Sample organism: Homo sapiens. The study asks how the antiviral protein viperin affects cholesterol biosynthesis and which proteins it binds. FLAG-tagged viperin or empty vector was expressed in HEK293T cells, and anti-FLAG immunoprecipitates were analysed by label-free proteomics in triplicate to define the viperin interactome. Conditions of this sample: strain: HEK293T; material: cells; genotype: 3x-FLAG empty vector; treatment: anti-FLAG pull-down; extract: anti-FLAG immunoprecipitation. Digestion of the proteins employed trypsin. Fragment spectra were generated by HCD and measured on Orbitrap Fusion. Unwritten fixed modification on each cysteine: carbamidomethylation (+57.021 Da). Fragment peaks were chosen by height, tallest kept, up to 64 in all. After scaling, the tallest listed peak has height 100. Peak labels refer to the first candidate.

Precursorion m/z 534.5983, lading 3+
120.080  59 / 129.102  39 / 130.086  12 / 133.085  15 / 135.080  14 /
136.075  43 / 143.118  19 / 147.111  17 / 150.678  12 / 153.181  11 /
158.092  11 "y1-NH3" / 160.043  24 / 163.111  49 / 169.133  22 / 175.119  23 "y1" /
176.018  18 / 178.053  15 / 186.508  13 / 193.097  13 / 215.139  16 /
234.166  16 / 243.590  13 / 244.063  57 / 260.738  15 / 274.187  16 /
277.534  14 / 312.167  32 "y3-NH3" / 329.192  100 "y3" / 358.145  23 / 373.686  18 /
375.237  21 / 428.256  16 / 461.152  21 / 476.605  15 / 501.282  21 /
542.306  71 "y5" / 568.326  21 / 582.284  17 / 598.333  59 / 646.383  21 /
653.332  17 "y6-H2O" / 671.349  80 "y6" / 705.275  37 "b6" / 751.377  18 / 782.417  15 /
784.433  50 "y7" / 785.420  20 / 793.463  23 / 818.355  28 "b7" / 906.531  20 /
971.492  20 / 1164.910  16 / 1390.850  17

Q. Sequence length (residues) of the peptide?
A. 14 residues.

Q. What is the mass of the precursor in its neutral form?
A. (m/z − 1.00728) × 3 = 1600.773 Da.

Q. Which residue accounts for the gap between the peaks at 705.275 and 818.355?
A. The step is 113.080; leucine or isoleucine (L/I) has residue mass 113.084 and matches it.

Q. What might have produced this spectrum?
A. LMGCQDILENVPGR
Certainty: very strong, 99%

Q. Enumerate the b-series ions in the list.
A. b6 and b7.